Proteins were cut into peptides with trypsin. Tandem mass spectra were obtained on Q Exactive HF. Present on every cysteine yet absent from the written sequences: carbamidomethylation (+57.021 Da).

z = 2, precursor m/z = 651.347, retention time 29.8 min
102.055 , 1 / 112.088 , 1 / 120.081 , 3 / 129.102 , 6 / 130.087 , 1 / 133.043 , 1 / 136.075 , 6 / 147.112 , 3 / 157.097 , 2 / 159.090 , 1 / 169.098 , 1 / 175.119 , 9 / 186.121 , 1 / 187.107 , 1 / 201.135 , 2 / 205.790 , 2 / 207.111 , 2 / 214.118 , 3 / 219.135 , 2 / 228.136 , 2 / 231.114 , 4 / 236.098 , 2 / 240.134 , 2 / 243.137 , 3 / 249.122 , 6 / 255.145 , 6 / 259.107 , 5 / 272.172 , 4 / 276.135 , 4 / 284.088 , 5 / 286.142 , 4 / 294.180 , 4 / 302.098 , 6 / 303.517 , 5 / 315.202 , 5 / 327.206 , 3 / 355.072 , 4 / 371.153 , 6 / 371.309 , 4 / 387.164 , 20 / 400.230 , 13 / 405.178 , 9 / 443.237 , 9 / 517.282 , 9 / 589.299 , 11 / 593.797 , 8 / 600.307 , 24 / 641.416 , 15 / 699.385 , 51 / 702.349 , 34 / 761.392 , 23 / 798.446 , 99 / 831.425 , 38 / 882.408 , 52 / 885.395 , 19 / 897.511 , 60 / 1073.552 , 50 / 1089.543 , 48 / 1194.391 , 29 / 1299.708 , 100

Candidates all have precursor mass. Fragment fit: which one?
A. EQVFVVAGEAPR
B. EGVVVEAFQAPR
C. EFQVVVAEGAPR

Answer: C
The number of matched b and y ions is 5 for A, 4 for B and 8 for C.

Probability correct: 0.99
Marked peaks: 175.12 = y1, 272.17 = y2, 400.23 = y4, 600.31 = y6, 699.39 = y7, 798.45 = y8, 897.51 = y9, 405.18 = b3, 255.15 = y2-NH3, 259.11 = b2-H2O, 387.16 = b3-H2O, 102.06 = a1, 249.12 = a2, 112.09 = immonium R-NH3, 120.08 = immonium F